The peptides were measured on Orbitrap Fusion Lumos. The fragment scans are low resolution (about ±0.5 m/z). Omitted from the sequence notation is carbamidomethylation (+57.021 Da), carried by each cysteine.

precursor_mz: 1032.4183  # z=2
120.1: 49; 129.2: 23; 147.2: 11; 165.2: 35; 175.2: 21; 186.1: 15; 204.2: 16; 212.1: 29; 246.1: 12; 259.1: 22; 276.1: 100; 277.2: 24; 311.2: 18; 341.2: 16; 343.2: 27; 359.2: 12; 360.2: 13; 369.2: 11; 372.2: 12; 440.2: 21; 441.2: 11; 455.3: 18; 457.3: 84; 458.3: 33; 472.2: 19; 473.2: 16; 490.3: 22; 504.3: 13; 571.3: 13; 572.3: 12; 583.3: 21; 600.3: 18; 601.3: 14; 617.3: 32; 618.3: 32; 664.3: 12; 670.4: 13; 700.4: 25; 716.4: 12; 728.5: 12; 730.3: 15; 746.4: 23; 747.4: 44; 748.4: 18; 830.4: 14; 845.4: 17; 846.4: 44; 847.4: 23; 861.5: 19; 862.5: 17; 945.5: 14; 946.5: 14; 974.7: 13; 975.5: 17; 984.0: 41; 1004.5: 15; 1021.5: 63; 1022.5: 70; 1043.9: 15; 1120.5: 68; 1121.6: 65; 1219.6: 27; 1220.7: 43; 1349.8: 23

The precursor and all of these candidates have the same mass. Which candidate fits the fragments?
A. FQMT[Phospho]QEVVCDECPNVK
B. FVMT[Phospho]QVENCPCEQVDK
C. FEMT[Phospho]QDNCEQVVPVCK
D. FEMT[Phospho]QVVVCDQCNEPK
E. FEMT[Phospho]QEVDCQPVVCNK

Chosen: A (FQMT[Phospho]QEVVCDECPNVK).

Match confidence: high
Assignments:
mz,ion
129.2,y1-H2O
147.2,y1
246.1,y2
259.1,b2-NH3
276.1,b2
343.2,y3-NH3
360.2,y3
440.2,y4-NH3
457.3,y4
458.3,y4+i
490.3,b4-H3PO4
571.3,b4-NH3
600.3,y5-NH3
617.3,y5
716.4,b5
746.4,y6
747.4,b6-H3PO4
748.4,b6-H3PO4+i
845.4,b6
846.4,b7-H3PO4
847.4,b7-H3PO4+i
945.5,b8-H3PO4
1021.5,y8
1120.5,y9
1219.6,y10